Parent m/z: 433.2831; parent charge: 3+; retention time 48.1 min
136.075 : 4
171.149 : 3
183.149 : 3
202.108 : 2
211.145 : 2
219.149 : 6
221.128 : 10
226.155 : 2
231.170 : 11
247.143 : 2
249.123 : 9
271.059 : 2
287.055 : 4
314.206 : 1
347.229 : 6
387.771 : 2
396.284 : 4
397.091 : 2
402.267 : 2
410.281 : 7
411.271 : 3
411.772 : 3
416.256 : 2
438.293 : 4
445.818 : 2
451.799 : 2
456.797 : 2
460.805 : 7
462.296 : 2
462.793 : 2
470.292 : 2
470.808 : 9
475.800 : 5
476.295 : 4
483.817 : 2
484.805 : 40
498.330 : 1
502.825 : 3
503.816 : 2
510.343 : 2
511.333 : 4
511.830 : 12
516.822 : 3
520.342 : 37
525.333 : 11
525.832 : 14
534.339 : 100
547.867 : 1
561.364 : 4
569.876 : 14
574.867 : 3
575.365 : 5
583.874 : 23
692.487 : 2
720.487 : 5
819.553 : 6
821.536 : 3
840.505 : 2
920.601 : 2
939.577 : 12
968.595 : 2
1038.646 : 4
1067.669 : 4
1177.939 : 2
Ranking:
* KPRKPITFVVL (very strong, 99%)
Precursor mass error: -0.5 ppm; Bond coverage: 6 of 10; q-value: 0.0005; From protein: RNA N(6)-adenosine-methyltransferase METTL16 (METTL16, Q86W50); Residues: 307-317; Protein's organism: Homo sapiens; Precursor neutral mass: 1296.827 Da; Residues the ladder does not order: K1-P2, R3-I6
Fragment ions:
136.075 : 4 ?
171.149 : 3 ?
183.149 : 3 PI-CO internal
202.108 : 2 ?
211.145 : 2 PI internal
219.149 : 6 FV-CO internal
221.128 : 10 TF-CO internal
226.155 : 2 b2
231.170 : 11 y2
247.143 : 2 FV internal
249.123 : 9 TF internal
271.059 : 2 ?
287.055 : 4 ?
314.206 : 1 ?
347.229 : 6 ?
387.771 : 2 ?
396.284 : 4 ?
397.091 : 2 ?
402.267 : 2 b7-H2O^2+
410.281 : 7 ?
411.271 : 3 b7^2+
411.772 : 3 ?
416.256 : 2 ?
438.293 : 4 ?
445.818 : 2 ?
451.799 : 2 ?
456.797 : 2 ?
460.805 : 7 ?
462.296 : 2 ?
462.793 : 2 ?
470.292 : 2 ?
470.808 : 9 ?
475.800 : 5 b8-H2O^2+
476.295 : 4 b8-NH3^2+
483.817 : 2 ?
484.805 : 40 b8^2+
498.330 : 1 ?
502.825 : 3 ?
503.816 : 2 ?
510.343 : 2 ?
511.333 : 4 ?
511.830 : 12 ?
516.822 : 3 ?
520.342 : 37 ?
525.333 : 11 b9-H2O^2+
525.832 : 14 b9-NH3^2+
534.339 : 100 b9^2+
547.867 : 1 ?
561.364 : 4 ?
569.876 : 14 ?
574.867 : 3 b10-H2O^2+
575.365 : 5 b10-NH3^2+
583.874 : 23 b10^2+
692.487 : 2 a6
720.487 : 5 b6
819.553 : 6 ?
821.536 : 3 b7
840.505 : 2 ?
920.601 : 2 ?
939.577 : 12 ?
968.595 : 2 b8
1038.646 : 4 ?
1067.669 : 4 b9
1177.939 : 2 ?

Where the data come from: This one is from Homo sapiens. Sample conditions: strain: LP-1; material: cell line MHC class I immunopeptides; extract: 35% acetonitrile C18 elution. Protease: none. The measurements used Q Exactive as the mass spectrometer and HCD for fragmentation.